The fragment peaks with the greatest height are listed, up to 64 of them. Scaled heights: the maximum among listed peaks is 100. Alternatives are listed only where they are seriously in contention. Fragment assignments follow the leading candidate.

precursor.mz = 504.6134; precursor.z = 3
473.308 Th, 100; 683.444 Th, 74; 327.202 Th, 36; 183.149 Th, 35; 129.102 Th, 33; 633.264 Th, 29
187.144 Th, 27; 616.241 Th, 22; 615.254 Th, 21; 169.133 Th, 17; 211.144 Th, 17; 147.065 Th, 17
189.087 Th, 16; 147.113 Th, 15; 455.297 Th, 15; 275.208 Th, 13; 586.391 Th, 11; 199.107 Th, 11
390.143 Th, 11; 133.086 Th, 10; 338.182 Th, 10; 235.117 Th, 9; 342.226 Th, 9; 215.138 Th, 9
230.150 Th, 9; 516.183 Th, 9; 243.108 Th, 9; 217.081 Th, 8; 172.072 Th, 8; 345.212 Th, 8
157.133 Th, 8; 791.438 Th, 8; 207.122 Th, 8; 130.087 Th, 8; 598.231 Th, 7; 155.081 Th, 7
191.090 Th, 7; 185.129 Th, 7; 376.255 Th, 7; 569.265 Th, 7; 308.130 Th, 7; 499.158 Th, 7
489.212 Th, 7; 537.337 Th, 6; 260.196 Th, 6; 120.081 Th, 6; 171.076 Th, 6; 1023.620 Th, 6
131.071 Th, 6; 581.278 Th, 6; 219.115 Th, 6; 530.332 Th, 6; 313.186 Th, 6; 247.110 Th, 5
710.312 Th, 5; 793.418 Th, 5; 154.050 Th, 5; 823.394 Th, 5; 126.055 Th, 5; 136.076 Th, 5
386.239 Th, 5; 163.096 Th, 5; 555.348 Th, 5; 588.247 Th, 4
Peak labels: y1 +K = 147.113; y2 +K = 275.208; y3 +T = 376.255; y4 +P = 473.308; y5 +L = 586.391; y6 +P = 683.444; y6++ = 342.226; y10 = 1023.620; b2 +NG = 172.072; b3 +A = 243.108; b4 +M[+15.9949] = 390.143; b5 +V = 489.212; b7 +SG = 633.264; y1-H2O = 129.102; y1-NH3 = 130.087; y4-H2O = 455.297; b7-CH4SO = 569.265; b7-H2O = 615.254; b7-NH3 = 616.241; internal GP = 155.081; internal PL-CO = 183.149; internal PT = 199.107; internal PL = 211.144; internal M[+15.9949]V-CO = 219.115; internal TK = 230.150; internal M[+15.9949]V = 247.110; internal PTK = 327.202; internal PLPTK = 537.337
First choice: NGAM[+15.9949]VSGPVPLPTKK
P(correct): 0.99
Also possible: nothing close
Modified residues: oxidation on M4
Precursor mass error: +0.4 ppm
Intensity explained: 65%
Bonds covered: 11 of 14
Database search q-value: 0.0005
Observed mass: 1510.818 Da

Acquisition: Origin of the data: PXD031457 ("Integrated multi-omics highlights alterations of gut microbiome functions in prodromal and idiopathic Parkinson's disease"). The digesting enzyme was trypsin. Tandem mass spectra were obtained on Q Exactive HF.